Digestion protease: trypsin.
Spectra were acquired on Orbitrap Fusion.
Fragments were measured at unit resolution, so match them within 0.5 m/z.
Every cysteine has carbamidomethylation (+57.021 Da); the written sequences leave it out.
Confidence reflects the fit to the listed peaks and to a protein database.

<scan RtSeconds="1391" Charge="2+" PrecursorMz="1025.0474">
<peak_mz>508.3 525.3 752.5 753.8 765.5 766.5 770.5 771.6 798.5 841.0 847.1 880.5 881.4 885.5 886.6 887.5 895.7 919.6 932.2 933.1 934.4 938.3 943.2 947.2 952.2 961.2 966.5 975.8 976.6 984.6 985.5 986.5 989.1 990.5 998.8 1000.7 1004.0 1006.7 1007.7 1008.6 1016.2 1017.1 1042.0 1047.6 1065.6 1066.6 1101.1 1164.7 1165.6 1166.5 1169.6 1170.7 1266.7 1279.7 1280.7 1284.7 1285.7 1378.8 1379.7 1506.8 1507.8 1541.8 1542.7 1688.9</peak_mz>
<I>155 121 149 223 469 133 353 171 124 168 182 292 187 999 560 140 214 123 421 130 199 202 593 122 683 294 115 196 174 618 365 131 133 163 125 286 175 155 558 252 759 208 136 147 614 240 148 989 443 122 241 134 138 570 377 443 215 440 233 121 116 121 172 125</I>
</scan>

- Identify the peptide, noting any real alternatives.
  VSGLGEKVDVGKDQEFTIK
Certainty: near certain, 99%

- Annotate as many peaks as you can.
  508.3 y4; 765.5 y6; 880.5 y7; 1065.6 y9; 1164.7 y10; 1279.7 y11; 1378.8 y12; 1506.8 y13; 847.1 y15²⁺; 932.2 y17²⁺; 975.8 y18²⁺; 770.5 b8; 885.5 b9; 984.6 b10; 1169.6 b12; 1284.7 b13; 1541.8 b15; 1688.9 b16; 895.7 b17²⁺; 952.2 b18²⁺; 990.5 y8-H2O; 1047.6 y9-H2O; 525.3 b6-H2O; 752.5 b8-H2O; 966.5 b10-H2O; 1266.7 b13-H2O; 1016.2 precursor-H2O²⁺; 766.5 y6 13C; 771.6 b8 13C; 881.4 y7 13C; 886.6 b9 13C; 985.5 b10 13C; 1066.6 y9 13C; 1165.6 y10 13C; 1170.7 b12 13C; 1280.7 y11 13C; 1285.7 b13 13C; 1379.7 y12 13C; 1507.8 y13 13C

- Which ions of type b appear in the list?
  b8, b9, b10, b12, b13, b15, b16, b17 and b18.

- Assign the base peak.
  mz=885.5; ion=b9; description=the first 9 residues (VSGLGEKVD), charge 1+

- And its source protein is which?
  Filamin A (FLNA, F7BH02), residues 976 to 994.

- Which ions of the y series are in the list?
  y4, y6, y7, y9, y10, y11, y12, y13, y15, y17 and y18.